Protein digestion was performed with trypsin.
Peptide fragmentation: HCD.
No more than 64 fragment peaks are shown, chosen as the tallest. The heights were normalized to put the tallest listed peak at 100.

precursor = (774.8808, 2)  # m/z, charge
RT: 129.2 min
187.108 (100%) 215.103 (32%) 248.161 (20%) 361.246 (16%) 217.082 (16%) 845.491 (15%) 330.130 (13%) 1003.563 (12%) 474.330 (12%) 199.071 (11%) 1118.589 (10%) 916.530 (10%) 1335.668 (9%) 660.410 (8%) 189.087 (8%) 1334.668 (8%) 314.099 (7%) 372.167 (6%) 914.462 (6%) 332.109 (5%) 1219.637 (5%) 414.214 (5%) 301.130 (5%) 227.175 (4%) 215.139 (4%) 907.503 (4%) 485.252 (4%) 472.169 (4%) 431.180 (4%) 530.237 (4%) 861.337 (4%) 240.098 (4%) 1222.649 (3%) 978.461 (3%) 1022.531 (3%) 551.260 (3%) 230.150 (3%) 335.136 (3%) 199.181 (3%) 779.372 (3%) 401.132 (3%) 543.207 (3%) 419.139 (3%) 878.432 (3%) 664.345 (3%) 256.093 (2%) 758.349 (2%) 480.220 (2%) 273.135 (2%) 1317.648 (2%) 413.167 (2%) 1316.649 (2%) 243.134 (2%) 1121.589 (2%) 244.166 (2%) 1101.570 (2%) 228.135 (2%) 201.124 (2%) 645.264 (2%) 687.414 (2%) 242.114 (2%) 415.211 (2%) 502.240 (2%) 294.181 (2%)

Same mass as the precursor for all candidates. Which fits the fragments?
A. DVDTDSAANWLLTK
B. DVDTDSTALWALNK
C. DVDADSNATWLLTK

A

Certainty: confident, 99%
Peak assignments: a(2) 187.108, int DT-28 189.087, int DT-18 199.071, int LL-28 199.181, b(2) 215.103, int LT 215.139, int DT 217.082, int LL 227.175, y(2)-18 230.150, y(2) 248.161, int NW-28 273.135, int NW 301.130, int DTD-18 314.099, b(3) 330.130, int DTD 332.109, y(3) 361.246, int ANW 372.167, b(4)-18 413.167, int NWL 414.214, int DTDS 419.139, b(4) 431.180, y(4) 474.330, int ANWL 485.252, y(5) 660.410, y(7) 845.491, y(8) 916.530, y(9) 1003.563, y(10)-17 1101.570, y(10) 1118.589, y(11) 1219.637, y(12)-18 1316.649, y(12)-17 1317.648, y(12) 1334.668, y(12) iso1 1335.668